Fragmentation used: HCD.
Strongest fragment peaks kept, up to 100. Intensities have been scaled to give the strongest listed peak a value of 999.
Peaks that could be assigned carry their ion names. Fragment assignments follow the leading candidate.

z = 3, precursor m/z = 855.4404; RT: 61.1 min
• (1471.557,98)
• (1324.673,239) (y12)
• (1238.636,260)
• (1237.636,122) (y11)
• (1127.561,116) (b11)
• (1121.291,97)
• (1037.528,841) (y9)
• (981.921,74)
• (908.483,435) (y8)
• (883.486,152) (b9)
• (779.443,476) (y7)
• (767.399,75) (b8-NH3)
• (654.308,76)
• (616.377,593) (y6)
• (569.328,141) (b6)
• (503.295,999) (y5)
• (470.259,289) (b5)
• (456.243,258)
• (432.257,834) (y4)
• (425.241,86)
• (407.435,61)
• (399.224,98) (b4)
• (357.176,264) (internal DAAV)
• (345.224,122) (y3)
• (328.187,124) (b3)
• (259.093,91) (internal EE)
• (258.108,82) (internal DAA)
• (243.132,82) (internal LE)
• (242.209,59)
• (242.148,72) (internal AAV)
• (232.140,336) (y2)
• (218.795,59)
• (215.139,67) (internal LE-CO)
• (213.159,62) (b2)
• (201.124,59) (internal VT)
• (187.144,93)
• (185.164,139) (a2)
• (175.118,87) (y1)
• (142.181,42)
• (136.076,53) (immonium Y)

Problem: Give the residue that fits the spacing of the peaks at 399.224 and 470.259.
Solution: A gap of 71.035 fits alanine (A), residue mass 71.037.

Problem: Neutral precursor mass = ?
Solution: 2563.299 Da [(m/z − 1.00728) × 3].

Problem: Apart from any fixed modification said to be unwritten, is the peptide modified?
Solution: None to report.

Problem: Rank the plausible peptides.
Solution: VIDAAVTNVEDLSSLEEYLASLGR 99%

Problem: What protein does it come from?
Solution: Neuroglobin (NGB, Q9NPG2), residues 71 to 94.